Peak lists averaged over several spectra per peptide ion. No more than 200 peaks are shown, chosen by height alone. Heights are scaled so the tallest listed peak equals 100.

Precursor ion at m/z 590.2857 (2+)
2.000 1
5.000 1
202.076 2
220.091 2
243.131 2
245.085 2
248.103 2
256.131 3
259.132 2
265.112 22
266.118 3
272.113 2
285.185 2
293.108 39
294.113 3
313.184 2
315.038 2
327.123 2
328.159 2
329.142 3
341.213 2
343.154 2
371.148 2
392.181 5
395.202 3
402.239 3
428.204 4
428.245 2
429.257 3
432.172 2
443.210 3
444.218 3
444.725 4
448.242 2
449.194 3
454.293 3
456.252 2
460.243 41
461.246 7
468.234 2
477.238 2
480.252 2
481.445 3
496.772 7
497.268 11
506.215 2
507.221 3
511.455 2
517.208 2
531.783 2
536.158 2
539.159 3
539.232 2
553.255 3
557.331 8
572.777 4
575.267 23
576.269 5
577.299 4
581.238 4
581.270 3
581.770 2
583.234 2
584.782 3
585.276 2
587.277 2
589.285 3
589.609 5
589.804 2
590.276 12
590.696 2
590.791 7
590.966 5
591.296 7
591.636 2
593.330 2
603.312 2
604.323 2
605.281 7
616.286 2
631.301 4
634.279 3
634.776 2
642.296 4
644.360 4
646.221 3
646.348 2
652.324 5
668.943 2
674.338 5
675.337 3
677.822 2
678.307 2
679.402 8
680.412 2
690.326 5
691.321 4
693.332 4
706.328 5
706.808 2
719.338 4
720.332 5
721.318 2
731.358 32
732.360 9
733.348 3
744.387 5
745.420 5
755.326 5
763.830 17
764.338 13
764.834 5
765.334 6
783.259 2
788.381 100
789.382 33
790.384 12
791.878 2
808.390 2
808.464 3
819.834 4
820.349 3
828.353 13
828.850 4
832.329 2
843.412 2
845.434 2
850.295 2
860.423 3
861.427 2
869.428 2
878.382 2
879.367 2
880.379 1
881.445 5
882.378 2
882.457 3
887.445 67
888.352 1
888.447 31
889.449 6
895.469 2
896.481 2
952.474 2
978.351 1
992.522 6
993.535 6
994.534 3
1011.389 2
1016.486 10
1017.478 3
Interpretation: YEVGGVDPSTR
How sure: almost certain, 99%
Mods: none
Calculated monoisotopic mass: 1178.5568 Da
Bond coverage: 7 of 10
Order taken from the database: P8-R11
Labelled peaks: 460.243 [y4], 575.267 [y5], 674.338 [y6], 731.358 [y7], 788.381 [y8], 887.445 [y9], 1016.486 [y10], 293.108 [b2], 392.181 [b3], 449.194 [b4], 506.215 [b5], 605.281 [b6], 259.132 [y2-NH3], 443.210 [y4-NH3], 869.428 [y9-H2O], 587.277 [b6-H2O], 265.112 [a2], 581.270 [precursor-H2O²⁺], 590.276 [precursor²⁺], 313.184 [int VGGV], 329.142 [int GGVD], 343.154 [int EVGG], 266.118 [a2 13C], 294.113 [b2 13C], 461.246 [y4 13C], 576.269 [y5 13C], 581.770 [precursor-H2O²⁺ 13C], 675.337 [y6 13C], 732.360 [y7 13C], 789.382 [y8 13C], 790.384 [y8 13C2], 888.447 [y9 13C], 889.449 [y9 13C2], 1017.478 [y10 13C]

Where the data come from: Sample species: Zea mays. MS2 fragmentation method: CID.